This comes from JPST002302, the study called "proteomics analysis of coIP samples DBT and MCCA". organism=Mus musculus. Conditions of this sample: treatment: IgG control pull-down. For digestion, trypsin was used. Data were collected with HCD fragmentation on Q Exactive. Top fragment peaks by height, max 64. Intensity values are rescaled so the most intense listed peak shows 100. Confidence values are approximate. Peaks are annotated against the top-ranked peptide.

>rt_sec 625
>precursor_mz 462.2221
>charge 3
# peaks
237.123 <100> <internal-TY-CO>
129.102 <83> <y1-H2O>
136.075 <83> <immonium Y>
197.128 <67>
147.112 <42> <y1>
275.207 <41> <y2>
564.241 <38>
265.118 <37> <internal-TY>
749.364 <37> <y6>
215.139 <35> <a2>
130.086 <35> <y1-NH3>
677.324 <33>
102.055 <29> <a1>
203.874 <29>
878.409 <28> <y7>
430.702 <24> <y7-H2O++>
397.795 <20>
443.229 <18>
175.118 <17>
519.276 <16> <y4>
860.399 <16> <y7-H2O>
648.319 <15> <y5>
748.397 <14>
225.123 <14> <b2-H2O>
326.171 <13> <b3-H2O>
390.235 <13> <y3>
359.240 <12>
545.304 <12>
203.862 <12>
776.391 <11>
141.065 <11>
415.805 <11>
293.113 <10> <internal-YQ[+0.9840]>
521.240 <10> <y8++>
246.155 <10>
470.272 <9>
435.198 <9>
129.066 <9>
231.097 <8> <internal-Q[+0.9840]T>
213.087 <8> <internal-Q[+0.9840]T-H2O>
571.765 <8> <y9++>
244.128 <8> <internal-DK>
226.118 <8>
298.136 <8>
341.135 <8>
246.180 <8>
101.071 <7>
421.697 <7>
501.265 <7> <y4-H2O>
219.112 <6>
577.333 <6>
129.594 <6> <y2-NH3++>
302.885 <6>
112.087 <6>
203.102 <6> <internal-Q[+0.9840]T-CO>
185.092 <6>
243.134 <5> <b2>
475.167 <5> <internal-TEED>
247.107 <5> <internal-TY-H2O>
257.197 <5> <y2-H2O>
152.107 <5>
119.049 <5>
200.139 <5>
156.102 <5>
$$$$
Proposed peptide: ELTYQ[+0.9840]TEEDKK - very strong, 99%
PTMs: deamidation on Q5
Share of listed intensity explained: 63%
Backbone bonds with an ion: 9 of 10
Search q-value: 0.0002
Protein's organism: Mus musculus
Residues the ladder does not order: E1-L2